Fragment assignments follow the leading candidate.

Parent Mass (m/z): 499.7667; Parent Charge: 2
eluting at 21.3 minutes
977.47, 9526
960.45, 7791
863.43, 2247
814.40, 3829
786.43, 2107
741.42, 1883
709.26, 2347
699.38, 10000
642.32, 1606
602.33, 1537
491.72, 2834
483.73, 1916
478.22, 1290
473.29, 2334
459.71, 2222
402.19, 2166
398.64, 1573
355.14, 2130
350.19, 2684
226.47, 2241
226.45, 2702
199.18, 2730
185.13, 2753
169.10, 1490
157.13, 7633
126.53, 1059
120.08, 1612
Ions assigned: 473.29 y4; 602.33 y5 +E; 699.38 y6 +P; 350.19 y6²⁺; 814.40 y7 +D; 185.13 b2 +AI; 157.13 a2
Candidate peptides:
1. AIDPEALNR | 0.99
Mods: none | Molecular formula: C42H71N13O15 | Monoisotopic mass: 997.5193 Da | Error: -0.4 ppm | Bond coverage: 4 of 8 | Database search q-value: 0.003 | Specificity: one end was not made by the enzyme | Residues the ladder does not order: A1-I2, A6-R9

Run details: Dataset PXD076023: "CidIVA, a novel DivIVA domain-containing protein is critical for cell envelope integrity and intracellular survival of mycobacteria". The sample: organism: Mycobacterium smegmatis; material: cell lysate immunoprecipitate; treatment: anti-FLAG pull-down; time: 12 h growth. Digestion protease: trypsin. Mass spectrometer orbitrap, fragmentation HCD.